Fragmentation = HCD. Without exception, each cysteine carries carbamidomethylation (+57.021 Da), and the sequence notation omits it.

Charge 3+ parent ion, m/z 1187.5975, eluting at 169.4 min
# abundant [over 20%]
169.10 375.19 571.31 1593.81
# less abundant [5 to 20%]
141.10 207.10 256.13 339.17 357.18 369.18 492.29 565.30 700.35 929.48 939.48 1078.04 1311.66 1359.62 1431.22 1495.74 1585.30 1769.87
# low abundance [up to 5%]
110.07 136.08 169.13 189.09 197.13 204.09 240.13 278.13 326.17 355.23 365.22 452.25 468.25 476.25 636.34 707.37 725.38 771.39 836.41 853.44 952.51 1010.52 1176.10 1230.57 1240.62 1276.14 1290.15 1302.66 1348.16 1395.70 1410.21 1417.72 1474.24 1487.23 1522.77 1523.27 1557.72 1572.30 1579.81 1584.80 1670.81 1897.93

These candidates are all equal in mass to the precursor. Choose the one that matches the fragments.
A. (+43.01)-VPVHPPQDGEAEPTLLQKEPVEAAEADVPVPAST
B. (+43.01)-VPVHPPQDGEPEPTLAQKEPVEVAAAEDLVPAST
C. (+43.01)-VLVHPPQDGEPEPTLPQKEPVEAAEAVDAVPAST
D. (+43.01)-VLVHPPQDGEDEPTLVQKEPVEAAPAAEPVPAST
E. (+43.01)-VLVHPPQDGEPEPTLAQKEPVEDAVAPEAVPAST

(D)

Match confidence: high, 99%
Peak annotations: immonium H (110.07), internal AP-CO (141.10), internal AP (169.10), internal PV-CO (169.13), y2-H2O (189.09), internal PV (197.13), y2 (207.10), internal AAP (240.13), internal PAS (256.13), y3 (278.13), internal EPV (326.17), b3 (355.23), y4-H2O (357.18), internal PVPA (365.22), internal EAAP (369.18), y4 (375.19), internal PVPAS (452.25), internal PVEAA (468.25), b4 (492.29), internal PVEAAP (565.30), y6 (571.31), y7 (700.35), y8 (771.39), b8 (929.48), y10 (939.48), y11 (1010.52), b19²⁺ (1078.04), b21²⁺ (1176.10), b11 (1230.57), b22²⁺ (1240.62), b23²⁺ (1276.14), b24-H2O²⁺ (1302.66), b24²⁺ (1311.66), b12 (1359.62), b26²⁺ (1395.70), b27²⁺ (1431.22), b28-NH3²⁺ (1487.23), b28²⁺ (1495.74), b14 (1557.72), b30-H2O²⁺ (1584.80), b30-NH3²⁺ (1585.30), b30²⁺ (1593.81), b15 (1670.81), b16 (1769.87), b17 (1897.93)